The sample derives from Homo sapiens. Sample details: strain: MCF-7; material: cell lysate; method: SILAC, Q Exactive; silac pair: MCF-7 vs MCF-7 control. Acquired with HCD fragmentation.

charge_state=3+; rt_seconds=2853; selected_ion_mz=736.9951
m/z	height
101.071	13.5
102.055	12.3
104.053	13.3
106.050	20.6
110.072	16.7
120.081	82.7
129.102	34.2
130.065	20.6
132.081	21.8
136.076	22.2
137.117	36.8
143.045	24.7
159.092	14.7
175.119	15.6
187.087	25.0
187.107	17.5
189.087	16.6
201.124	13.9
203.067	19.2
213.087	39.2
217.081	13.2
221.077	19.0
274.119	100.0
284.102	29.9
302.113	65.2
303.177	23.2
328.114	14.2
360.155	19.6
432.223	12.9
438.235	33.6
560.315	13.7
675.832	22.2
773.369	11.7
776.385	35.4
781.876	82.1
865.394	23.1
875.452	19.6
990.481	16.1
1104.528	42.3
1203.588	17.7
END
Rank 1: DWETDPDFVNDVSEKEQR (confidence 0.99)
Mods: none | Theoretical neutral mass: 2207.9607 Da | Precursor error: +1.2 ppm | Source protein: Src substrate cortactin (CTTN, Q14247) | Taxon: Homo sapiens | Observed mass: 2207.963 Da | Order not fixed by the main ion series: D1-W2, E3-D5, P6-D7, S13-E14
Ion assignments: 175.119 is y(1) +R | 303.177 is y(2) +Q | 432.223 is y(3) +E | 560.315 is y(4) +K | 776.385 is y(6) +SE | 875.452 is y(7) +V | 438.235 is y(7)^2 | 990.481 is y(8) +D | 1104.528 is y(9) +N | 1203.588 is y(10) +V | 675.832 is y(11)^2 +F | 781.876 is y(13)^2 +PD | 302.113 is b(2) +DW | 773.369 is y(13)-NH3^2 | 284.102 is b(2)-H2O | 274.119 is a(2) | 187.107 is internal-VS | 189.087 is internal-TD-CO | 213.087 is internal-DP | 217.081 is internal-TD | 328.114 is internal-DPD | 360.155 is internal-PDF | 101.071 is imm(Q) | 102.055 is imm(E) | 120.081 is imm(F) | 159.092 is imm(W)